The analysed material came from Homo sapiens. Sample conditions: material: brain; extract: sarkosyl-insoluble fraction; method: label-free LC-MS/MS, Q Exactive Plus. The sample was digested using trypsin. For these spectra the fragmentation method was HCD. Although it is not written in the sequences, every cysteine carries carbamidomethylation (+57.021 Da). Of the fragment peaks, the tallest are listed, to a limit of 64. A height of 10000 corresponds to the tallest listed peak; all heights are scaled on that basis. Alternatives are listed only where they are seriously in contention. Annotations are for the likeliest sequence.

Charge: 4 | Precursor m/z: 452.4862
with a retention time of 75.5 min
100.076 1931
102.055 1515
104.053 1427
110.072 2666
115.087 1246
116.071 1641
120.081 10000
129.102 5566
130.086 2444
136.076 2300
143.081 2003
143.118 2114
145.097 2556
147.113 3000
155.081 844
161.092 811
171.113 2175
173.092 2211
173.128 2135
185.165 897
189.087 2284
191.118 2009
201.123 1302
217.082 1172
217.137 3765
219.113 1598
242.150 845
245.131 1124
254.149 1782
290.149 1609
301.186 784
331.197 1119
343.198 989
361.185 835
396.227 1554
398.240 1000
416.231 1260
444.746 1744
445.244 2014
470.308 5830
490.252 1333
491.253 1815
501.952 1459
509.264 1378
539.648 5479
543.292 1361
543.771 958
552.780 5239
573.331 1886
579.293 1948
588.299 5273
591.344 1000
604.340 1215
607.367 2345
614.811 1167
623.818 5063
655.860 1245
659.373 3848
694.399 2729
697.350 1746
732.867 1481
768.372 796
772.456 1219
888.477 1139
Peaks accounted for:
470.308 → y4+
607.367 → y5+
694.399 → y6+
416.231 → y7++
888.477 → y8+
444.746 → y8++
509.264 → y9++
552.780 → y10++
588.299 → y11++
623.818 → y12++
697.350 → y13++
732.867 → y14++
173.092 → b2+
343.198 → b4+
100.076 → y1-H2O+
543.771 → y10-H2O++
614.811 → y12-H2O++
155.081 → b2-H2O+
254.149 → b3-H2O+
396.227 → b5-H2O+
543.292 → b6-H2O+
145.097 → a2+
115.087 → AA-CO internal
143.081 → AA internal
143.118 → VA-CO internal
171.113 → VA internal
173.128 → TV-CO internal
189.087 → SE-CO internal
191.118 → AF-CO internal
201.123 → TV internal
217.082 → SE internal
219.113 → AF internal
242.150 → VAA internal
290.149 → AAF internal
361.185 → AAFA internal
102.055 → immonium E
110.072 → immonium H
120.081 → immonium F
Best hit: ATVAAFAASEGHSHPRVV - almost certain
Chemical formula: C79H123N25O24
Precursor mass error: -0.9 ppm
Share of listed intensity explained: 63%
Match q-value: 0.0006
Residues the ladder does not order: A1-T2, V3-A4, P15-V18